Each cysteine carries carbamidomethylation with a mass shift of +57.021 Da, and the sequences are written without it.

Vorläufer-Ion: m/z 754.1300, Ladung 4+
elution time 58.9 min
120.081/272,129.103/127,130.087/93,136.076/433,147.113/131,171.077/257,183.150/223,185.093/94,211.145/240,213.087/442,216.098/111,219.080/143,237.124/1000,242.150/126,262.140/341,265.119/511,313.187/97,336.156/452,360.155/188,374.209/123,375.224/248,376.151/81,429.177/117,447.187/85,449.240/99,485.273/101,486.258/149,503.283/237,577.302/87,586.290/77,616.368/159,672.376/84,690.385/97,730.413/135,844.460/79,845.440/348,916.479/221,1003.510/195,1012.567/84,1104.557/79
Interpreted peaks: 147.113 = y1, 262.140 = y2, 375.224 = y3, 503.283 = y4, 616.368 = y5, 730.413 = y6, 845.440 = y7, 916.479 = y8, 1003.510 = y9, 1104.557 = y10, 265.119 = b2, 336.156 = b3, 449.240 = b4, 577.302 = b5, 690.385 = b6, 129.103 = y1-H2O, 130.087 = y1-NH3, 485.273 = y4-H2O, 486.258 = y4-NH3, 672.376 = b6-H2O, 237.124 = a2, 183.150 = int(PL-CO), 185.093 = int(PD-CO), 211.145 = int(PL), 213.087 = int(PD), 216.098 = int(NT), 242.150 = int(LQ), 313.187 = int(ALQ), 360.155 = int(PDF), 374.209 = int(PLY), 376.151 = int(YPD), 447.187 = int(PDFS), 586.290 = int(PLYPD), 120.081 = immonium F, 136.076 = immonium Y
Suggested sequence: TYALQLANTNPLYPDFSTSAN[Deamidated]NIQIDK - strong, 85%; alternatively TYALQLANTNPLYPDFSTSANN[Deamidated]IQIDK - very weak, 5%
Chemical formula: C134H205N33O46; Calculated monoisotopic mass: 3012.4716 Da; Precursor mass error: +6.4 ppm; Organism: Homo sapiens; Neutral mass: 3012.491 Da

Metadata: The sample was taken from Homo sapiens. The digesting enzyme was trypsin. Fragmentation was carried out by HCD.